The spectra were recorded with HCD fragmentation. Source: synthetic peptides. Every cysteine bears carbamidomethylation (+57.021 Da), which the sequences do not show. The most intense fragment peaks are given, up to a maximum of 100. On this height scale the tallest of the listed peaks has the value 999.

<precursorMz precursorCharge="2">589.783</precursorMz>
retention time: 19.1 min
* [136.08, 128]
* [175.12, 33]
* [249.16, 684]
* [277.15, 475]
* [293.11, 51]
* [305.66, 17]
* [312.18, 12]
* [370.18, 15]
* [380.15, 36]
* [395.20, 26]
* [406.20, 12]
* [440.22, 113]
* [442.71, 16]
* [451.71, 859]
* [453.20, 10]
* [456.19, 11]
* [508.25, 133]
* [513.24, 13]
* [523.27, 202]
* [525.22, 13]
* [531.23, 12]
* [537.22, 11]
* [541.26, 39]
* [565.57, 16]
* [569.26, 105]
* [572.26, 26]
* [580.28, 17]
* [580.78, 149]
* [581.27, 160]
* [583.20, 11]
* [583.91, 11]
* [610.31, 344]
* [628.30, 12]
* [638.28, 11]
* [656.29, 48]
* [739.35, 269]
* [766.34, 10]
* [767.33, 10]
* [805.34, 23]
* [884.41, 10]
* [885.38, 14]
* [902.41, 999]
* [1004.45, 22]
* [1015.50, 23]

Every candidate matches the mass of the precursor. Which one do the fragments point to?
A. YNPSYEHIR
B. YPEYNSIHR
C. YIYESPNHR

C: YIYESPNHR.

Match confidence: 0.99
Fragment annotation:
ion	m/z
Y immonium	136.08
y(1)+	175.12
a(2)+	249.16
b(2)+	277.15
int(YE)	293.11
y(5)++	305.66
y(2)+	312.18
y(6)++	370.18
int(YES)	380.15
b(3)+	440.22
y(7)-H2O++	442.71
y(7)++	451.71
y(8)++	508.25
y(4)+	523.27
a(4)+	541.26
b(4)+	569.26
precursor-H2O++	580.78
precursor-NH3++	581.27
y(5)+	610.31
a(5)+	628.30
b(5)-H2O+	638.28
b(5)+	656.29
y(6)+	739.35
y(7)-H2O+	884.41
y(7)-NH3+	885.38
y(7)+	902.41
b(8)+	1004.45
y(8)+	1015.50